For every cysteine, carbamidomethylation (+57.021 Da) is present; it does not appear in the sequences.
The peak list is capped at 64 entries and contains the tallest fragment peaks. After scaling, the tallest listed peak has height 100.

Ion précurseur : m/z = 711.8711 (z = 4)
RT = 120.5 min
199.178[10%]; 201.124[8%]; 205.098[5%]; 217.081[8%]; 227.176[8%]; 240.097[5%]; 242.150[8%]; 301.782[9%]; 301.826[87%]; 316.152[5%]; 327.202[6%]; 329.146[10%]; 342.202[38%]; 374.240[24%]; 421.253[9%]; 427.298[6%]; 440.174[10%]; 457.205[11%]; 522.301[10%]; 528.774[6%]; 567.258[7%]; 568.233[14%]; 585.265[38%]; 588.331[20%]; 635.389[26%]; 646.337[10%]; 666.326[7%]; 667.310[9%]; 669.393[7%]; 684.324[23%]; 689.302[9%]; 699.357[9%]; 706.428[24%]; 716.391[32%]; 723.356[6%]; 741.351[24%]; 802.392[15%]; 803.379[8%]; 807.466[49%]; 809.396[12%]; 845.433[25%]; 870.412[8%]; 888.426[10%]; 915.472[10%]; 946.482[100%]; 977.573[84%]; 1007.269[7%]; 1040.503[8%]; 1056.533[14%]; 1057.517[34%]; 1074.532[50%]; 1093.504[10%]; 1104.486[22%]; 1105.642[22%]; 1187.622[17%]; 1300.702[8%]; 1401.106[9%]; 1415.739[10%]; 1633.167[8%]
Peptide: QAEQQVGFTDVLLDLLQTEQDVNLK
ID confidence: 99%
Close rivals: none found
Modifications: none | Molecular formula: C124H202N32O44 | Calculated monoisotopic mass: 2843.4553 Da | Mass error: +0.0 ppm | Bond coverage: 16 of 24 | Neutral mass: 2843.455 Da
What each peak is: int(GF) at 205.098, int(TD) at 217.081, int(LL) at 227.176, int(LQ) at 242.150, int(TDV) at 316.152, int(VNL) at 327.202, b3 at 329.146, int(LLD) at 342.202, y3 at 374.240, b4-NH3 at 440.174, b4 at 457.205, y9-H2O++ at 528.774, b5-H2O at 567.258, b5-NH3 at 568.233, b5 at 585.265, y5 at 588.331, b6-H2O at 666.326, b6-NH3 at 667.310, b6 at 684.324, y6-NH3 at 699.357, y6 at 716.391, b7-H2O at 723.356, b7 at 741.351, y7 at 845.433, b8-H2O at 870.412, b8 at 888.426, y8 at 946.482, y9-H2O at 1056.533, y9-NH3 at 1057.517, y9 at 1074.532, b10 at 1104.486, y10 at 1187.622, y11 at 1300.702, y12 at 1415.739
Probable co-eluting peptide: ISSETAAAALLQGLTALTFVR, 3+, precursor 711.74. Ions: b2 at 201.124, y3 at 421.253, y4 at 522.301, y5 at 635.389, y6 at 706.428, b9 at 802.392, y7 at 807.466, b10 at 915.472, y9 at 977.573

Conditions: Source species: Sordaria macrospora. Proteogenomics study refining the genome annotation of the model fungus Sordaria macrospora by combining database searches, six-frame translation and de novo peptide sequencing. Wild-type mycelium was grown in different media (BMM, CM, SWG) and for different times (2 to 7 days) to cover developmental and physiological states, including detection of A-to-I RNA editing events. Experimental condition: strain: R19027 (wild type); genotype: wild type; genome: PRJNA391581; material: mycelium; time: 7 days; medium: BMM liquid medium; method: trypsin digestion, pH 8. Digestion: trypsin.